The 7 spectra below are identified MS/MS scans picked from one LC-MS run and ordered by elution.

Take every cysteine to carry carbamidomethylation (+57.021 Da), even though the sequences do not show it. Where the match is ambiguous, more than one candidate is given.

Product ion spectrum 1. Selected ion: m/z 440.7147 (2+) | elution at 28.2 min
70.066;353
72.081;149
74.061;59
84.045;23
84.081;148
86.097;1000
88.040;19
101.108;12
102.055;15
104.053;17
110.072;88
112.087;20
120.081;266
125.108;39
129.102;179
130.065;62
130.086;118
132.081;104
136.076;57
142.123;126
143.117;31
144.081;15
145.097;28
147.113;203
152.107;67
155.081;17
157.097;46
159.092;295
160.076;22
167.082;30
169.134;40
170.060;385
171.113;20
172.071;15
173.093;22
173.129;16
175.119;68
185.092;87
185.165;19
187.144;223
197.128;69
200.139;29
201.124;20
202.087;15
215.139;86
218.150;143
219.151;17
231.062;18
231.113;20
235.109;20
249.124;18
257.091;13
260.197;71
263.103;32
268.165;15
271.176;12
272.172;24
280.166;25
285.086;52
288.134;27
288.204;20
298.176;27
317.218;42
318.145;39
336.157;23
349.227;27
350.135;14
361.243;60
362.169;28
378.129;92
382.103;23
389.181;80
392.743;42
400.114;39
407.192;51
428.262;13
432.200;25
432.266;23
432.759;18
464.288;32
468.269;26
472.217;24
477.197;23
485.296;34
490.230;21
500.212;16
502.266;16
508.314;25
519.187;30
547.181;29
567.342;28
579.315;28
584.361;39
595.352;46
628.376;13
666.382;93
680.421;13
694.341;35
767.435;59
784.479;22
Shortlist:
1. WDDFVAK	0.98
Cleavages seen: 6 of 6
Termini: one end was not made by the enzyme
Interpreted peaks:
imm(V) 72.08
imm(K-NH3) 84.08
imm(D) 88.04
imm(K) 101.11
imm(F) 120.08
y1-H2O+ 129.10
y1-NH3+ 130.09
y1+ 147.11
imm(W) 159.09
y2-H2O+ 200.14
y2-NH3+ 201.12
y2+ 218.15
y2+ iso1 219.15
y3+ 317.22
int DFV 362.17
int DDF 378.13
precursor-NH3++ 432.20
y4+ 464.29
int DDFV 477.20
y5+ 579.32
y6+ 694.34

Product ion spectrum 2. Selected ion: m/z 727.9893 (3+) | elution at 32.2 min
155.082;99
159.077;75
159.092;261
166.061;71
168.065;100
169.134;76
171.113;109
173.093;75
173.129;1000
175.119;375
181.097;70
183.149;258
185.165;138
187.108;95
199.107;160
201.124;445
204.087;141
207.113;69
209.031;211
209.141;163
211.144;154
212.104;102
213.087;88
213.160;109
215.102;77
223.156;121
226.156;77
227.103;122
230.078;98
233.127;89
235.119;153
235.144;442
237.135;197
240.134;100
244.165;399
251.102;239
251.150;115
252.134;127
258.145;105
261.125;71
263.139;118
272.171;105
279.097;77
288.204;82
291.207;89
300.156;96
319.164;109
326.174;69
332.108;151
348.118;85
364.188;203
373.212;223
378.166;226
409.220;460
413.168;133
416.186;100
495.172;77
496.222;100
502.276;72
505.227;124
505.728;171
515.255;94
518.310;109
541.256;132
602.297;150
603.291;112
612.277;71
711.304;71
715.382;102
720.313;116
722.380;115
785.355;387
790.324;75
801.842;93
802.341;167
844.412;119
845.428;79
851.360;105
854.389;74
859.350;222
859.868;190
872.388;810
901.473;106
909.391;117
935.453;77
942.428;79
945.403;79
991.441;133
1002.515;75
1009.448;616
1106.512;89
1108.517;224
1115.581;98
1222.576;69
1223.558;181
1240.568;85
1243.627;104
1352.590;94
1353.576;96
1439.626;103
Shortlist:
1. SLYVDYSEDVHSGGFDAYR selected as M+2	0.99
Cleavages seen: 13 of 18
Interpreted peaks:
a2+ 173.13
y1+ 175.12
b2+ 201.12
int SED 332.11
b3+ 364.19
int YVD 378.17
y3+ 409.22
int DYSE 495.17
y9-H2O++ 496.22
y9++ 505.23
y9++ iso1 505.73
y11++ 612.28
y6-NH3+ 711.30
y13++ 720.31
y7+ 785.36
y14++ 801.84
y14++ iso1 802.34
y8-H2O+ 854.39
y15++ 859.35
y8+ 872.39
y9-H2O+ 991.44
y9+ 1009.45
y10+ 1108.52
y11+ 1223.56
y12+ 1352.59
y13+ 1439.63

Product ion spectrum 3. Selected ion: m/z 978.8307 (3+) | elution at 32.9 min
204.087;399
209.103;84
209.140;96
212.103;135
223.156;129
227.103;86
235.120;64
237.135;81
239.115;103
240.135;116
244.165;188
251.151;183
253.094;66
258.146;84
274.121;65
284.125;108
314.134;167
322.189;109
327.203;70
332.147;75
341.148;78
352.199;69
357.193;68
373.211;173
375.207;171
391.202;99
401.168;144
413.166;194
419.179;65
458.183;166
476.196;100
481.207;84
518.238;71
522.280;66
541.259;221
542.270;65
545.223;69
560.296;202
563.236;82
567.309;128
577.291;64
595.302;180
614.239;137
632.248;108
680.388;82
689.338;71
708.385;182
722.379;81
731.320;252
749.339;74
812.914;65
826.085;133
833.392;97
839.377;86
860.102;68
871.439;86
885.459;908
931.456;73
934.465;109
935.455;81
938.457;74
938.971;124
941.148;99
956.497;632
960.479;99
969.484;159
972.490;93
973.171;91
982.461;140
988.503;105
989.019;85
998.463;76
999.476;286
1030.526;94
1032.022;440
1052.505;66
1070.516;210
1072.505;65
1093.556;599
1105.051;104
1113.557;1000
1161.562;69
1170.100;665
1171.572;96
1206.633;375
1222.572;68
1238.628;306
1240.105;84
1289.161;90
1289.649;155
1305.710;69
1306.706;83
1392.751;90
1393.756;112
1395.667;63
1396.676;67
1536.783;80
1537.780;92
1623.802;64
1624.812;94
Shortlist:
1. IGWTHLYSVTQVSVRPFEHTQYER selected as M+1	0.90
Cleavages seen: 9 of 23
Interpreted peaks:
int THL 352.20
b3+ 357.19
a5+ 567.31
b5-H2O+ 577.29
b5+ 595.30
a6+ 680.39
b6+ 708.39
y6+ 833.39
b7+ 871.44
y15++ 938.97
precursor-H2O+++ 972.49
y16++ 988.50
y17++ 1032.02
y18-NH3++ 1105.05
y18++ 1113.56
b20++ 1170.10
y20++ 1238.63
y21++ 1289.16

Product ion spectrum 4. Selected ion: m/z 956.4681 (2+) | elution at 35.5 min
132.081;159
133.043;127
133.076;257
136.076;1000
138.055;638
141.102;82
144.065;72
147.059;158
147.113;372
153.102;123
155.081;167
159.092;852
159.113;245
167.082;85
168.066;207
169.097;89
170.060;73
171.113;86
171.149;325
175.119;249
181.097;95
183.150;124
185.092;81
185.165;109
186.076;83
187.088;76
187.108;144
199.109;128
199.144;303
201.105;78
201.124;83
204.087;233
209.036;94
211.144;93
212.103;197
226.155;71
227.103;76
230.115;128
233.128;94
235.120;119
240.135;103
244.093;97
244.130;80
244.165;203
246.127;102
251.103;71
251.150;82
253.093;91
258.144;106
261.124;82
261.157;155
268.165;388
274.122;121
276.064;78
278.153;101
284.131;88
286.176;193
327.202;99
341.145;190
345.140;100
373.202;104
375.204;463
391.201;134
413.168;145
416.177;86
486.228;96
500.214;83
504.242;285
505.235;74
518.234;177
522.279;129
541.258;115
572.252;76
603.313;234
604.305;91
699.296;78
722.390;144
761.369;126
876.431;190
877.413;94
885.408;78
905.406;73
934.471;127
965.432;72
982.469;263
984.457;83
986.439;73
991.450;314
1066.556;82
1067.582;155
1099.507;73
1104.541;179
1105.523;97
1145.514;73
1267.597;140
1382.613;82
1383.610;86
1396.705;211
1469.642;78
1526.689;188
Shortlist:
1. VVSVGSDYLDCIVENGGK selected as M+1	0.99
Cleavages seen: 14 of 17
Interpreted peaks:
imm(C(cam)) 133.04
imm(Y) 136.08
y1+ 147.11
a2+ 171.15
y2-NH3+ 187.11
b2+ 199.14
y3-NH3+ 244.13
y3+ 261.16
b3-H2O+ 268.17
b3+ 286.18
y4+ 375.20
y5-H2O+ 486.23
y5+ 504.24
y6+ 603.31
y8+ 876.43
y9+ 991.45
y10+ 1104.54
y11+ 1267.60
y12+ 1382.61
y12+ iso1 1383.61
y13+ 1469.64
y14+ 1526.69

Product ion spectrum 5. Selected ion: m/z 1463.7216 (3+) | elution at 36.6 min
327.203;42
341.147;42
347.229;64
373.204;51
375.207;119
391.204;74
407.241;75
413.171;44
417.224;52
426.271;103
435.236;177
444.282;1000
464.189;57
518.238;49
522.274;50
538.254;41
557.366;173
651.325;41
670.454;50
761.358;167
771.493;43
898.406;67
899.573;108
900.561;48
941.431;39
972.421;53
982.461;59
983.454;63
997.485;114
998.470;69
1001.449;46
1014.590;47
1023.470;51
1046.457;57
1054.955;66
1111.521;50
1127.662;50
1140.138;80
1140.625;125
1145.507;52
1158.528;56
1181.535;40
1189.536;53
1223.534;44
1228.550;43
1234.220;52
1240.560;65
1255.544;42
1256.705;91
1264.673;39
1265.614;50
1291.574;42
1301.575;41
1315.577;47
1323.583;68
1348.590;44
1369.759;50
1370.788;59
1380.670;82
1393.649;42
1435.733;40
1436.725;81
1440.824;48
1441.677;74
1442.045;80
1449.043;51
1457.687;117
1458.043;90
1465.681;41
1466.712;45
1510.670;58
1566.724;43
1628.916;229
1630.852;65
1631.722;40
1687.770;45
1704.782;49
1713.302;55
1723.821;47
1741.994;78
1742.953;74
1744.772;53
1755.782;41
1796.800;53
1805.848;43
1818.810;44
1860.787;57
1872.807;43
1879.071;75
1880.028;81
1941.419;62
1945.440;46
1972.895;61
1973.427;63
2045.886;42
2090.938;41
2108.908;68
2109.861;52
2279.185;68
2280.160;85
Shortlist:
1. TPVHPNDHVNM(+15.99)AQSSNDTFPTAMHISTAIEIDQTLLPSLK selected as M+2	0.98
Cleavages seen: 23 of 39
Interpreted peaks:
y3+ 347.23
a4+ 407.24
b4-H2O+ 417.22
y4-H2O+ 426.27
b4+ 435.24
y4+ 444.28
int HPND 464.19
y5+ 557.37
int PTAMHI 651.33
y6+ 670.45
b7+ 761.36
y7+ 771.49
b8+ 898.41
y8+ 899.57
b18-H2O++ 972.42
b9+ 997.49
y9+ 1014.59
b19-NH3++ 1046.46
b19++ 1054.96
b10+ 1111.52
y10+ 1127.66
y21++ 1140.14
b21-NH3++ 1145.51
b22++ 1189.54
b11-H2O+ 1240.56
y11+ 1256.71
b24++ 1323.58
y13+ 1440.82
b13+ 1457.69
y15+ 1628.92
b15+ 1631.72
y16+ 1741.99
b32++ 1744.77
b17-CH4SO+ 1796.80
b17+ 1860.79
y17+ 1879.07
b19-H2O+ 2090.94
b19+ 2108.91

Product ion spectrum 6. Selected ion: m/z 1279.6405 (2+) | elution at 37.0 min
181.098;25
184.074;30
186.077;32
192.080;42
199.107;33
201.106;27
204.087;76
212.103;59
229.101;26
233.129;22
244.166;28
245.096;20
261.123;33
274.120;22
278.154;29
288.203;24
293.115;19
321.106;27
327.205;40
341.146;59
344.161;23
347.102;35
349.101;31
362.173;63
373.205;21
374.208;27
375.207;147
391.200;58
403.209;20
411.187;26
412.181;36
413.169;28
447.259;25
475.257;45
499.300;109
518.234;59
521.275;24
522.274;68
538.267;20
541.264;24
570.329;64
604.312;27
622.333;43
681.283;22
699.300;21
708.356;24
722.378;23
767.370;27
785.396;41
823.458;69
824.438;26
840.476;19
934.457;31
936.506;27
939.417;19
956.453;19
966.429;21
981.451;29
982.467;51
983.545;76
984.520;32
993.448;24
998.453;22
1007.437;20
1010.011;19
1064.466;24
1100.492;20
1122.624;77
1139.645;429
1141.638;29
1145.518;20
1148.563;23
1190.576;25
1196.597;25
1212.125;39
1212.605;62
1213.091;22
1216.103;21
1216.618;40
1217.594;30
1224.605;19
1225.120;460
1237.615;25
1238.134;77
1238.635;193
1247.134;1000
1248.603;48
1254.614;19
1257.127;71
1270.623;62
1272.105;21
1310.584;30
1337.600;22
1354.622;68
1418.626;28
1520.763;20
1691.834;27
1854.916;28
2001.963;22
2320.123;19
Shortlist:
1. TPYLFYGNSM(+15.99)LDWIGQRPNLR selected as M+1	0.99
Cleavages seen: 10 of 20
Interpreted peaks:
b2-H2O+ 181.10
b2+ 199.11
y2+ 288.20
b3-H2O+ 344.16
b3+ 362.17
int PYL 374.21
a4+ 447.26
b4+ 475.26
y4+ 499.30
int PYLF 521.28
int PYLF iso1 522.27
b5-H2O+ 604.31
b5+ 622.33
b6-H2O+ 767.37
b6+ 785.40
y7-NH3+ 823.46
y7+ 840.48
b8-NH3+ 939.42
b8+ 956.45
y9-NH3+ 1122.62
y9+ 1139.65
precursor-CH4SO++ 1247.13
precursor-NH3++ 1270.62
b12+ 1418.63

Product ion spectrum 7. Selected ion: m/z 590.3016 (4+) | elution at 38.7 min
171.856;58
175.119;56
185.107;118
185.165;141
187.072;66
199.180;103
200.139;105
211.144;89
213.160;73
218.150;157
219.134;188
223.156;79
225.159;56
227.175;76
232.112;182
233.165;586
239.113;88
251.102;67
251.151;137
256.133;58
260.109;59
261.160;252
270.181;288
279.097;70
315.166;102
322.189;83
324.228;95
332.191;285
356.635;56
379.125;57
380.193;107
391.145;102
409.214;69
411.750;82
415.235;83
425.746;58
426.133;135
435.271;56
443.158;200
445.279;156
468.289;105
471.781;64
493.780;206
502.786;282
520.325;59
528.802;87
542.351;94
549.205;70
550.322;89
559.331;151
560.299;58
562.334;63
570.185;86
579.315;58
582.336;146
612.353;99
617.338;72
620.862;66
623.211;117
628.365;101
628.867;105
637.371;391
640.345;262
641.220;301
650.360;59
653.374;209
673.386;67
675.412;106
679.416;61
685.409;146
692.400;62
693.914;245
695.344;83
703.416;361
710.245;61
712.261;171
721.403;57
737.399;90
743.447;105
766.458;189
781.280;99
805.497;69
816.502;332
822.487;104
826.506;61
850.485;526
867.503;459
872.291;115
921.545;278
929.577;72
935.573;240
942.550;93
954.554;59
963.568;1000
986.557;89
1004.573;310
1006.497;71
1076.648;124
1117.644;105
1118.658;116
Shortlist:
1. YDM(+15.99)SGAACVLGVIHTLAHLNAK selected as M+1	0.99
Cleavages seen: 17 of 21
Interpreted peaks:
y2-H2O+ 200.14
y2+ 218.15
a2+ 251.10
int VLG 270.18
b2+ 279.10
y3-NH3+ 315.17
int LAH 322.19
y3+ 332.19
y8-NH3++ 425.75
b3+ 426.13
int LAHL 435.27
y4+ 445.28
y9-H2O++ 493.78
y9++ 502.79
y10-H2O++ 550.32
y10++ 559.33
b5+ 570.19
y5+ 582.34
b6-H2O+ 623.21
y12-H2O++ 628.37
y12-NH3++ 628.87
y12++ 637.37
b6+ 641.22
y6+ 653.37
y13-NH3++ 685.41
y13++ 693.91
b7+ 712.26
y14++ 743.45
y7+ 766.46
y8-NH3+ 850.49
y8+ 867.50
b8+ 872.29
y9-H2O+ 986.56
y9+ 1004.57
y10+ 1117.64

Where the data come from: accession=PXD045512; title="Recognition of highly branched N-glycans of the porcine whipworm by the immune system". The sample comes from Trichuris suis. The study characterises N-glycans of the porcine whipworm Trichuris suis and tests their recognition by lectins, C-reactive protein and infected pig sera using a natural glycan microarray. The deposited LC-MS/MS run is a proteomic identification of a selected SDS-PAGE gel band from worm material. For digestion, trypsin was used. Spectra were acquired on Q Exactive.